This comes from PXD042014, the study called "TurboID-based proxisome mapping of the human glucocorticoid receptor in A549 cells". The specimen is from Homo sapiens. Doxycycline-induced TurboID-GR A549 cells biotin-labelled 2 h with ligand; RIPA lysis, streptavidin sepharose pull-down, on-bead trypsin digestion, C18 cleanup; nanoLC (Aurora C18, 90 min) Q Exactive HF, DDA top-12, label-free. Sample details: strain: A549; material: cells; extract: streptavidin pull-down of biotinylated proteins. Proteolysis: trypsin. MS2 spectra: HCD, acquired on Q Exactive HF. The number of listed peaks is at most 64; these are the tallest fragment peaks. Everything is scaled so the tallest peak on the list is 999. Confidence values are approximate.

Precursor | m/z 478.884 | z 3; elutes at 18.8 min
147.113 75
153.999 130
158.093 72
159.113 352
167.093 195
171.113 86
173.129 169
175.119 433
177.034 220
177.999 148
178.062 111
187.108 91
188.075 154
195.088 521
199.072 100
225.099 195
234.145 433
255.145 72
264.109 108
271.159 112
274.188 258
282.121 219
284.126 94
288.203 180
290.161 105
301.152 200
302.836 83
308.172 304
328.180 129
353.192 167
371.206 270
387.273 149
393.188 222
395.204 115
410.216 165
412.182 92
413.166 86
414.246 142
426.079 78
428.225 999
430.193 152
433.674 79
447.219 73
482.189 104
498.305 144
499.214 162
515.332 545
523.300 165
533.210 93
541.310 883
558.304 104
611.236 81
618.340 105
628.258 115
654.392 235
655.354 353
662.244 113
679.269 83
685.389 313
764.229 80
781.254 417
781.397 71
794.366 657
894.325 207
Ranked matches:
1. KGDEC[+119.0041]ELLGHSK (confidence 80%)
2. another sequence or form (confidence 20%)
Observed mass: 1433.630 Da
Ions assigned: y1 (147.113) | y2 (234.145) | int(GHS-H2O) (264.109) | y5++ (271.159) | int(GHS) (282.121) | b3-NH3 (284.126) | b3 (301.152) | int(LGH) (308.172) | y3-H2O (353.192) | y3 (371.206) | int(LGHS) (395.204) | y4-H2O (410.216) | b4-H2O (412.182) | b4-NH3 (413.166) | y4 (428.225) | b4 (430.193) | y5-H2O (523.300) | y5 (541.310) | y6 (654.392) | b6-NH3 (764.229) | b6 (781.254) | b7 (894.325)